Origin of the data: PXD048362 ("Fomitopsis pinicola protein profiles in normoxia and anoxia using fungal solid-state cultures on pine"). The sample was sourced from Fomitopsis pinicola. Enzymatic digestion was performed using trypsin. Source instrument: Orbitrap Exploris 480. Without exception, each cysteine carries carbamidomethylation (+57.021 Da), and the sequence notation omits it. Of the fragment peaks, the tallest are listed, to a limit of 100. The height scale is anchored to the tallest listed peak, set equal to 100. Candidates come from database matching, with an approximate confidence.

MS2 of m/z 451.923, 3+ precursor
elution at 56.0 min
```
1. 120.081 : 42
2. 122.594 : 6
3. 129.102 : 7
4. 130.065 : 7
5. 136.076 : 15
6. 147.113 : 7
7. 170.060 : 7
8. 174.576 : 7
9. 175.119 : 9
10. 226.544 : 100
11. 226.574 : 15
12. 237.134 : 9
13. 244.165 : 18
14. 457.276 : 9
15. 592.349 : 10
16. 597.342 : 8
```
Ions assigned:
- 147.113: y1 +K
- 244.165: y2 +P
- 457.276: y5 +GGV
- 237.134: b2 +VH
- 592.349: b5 +LEL
- 129.102: y1-H2O
- 597.342: y7-H2O
- 120.081: imm(F)
Likeliest peptide: VHLELFGTGGVPK, probability 90%
Monoisotopic mass: 1352.7452 Da
Intensity explained: 40%
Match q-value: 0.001
Precursor neutral mass: 1352.747 Da